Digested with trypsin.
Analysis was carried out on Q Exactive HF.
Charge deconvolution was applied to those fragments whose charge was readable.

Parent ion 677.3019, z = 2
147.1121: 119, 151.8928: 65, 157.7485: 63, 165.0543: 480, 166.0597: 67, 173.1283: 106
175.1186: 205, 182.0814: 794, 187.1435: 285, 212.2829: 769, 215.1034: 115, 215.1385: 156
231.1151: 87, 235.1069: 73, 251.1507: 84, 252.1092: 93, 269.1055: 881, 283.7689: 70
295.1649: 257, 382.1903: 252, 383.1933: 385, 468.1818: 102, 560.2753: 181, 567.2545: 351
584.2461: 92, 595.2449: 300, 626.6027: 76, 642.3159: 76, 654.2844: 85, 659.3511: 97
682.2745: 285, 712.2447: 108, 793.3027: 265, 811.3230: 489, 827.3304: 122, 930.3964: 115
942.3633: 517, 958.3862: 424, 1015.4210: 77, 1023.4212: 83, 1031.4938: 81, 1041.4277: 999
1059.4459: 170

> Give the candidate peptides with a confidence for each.
1) VDENHSEFTLY [99%]

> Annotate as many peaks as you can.
y1 = 182.0814, b2 = 215.1034, y2 = 295.1649, int ENHS = 468.1818, a5 = 567.2545, b5 = 595.2449, a6 = 654.2844, b6 = 682.2745, b7-18 = 793.3027, b7 = 811.3230, a8 = 930.3964, b8 = 958.3862, b9-18 = 1041.4277, b9 = 1059.4459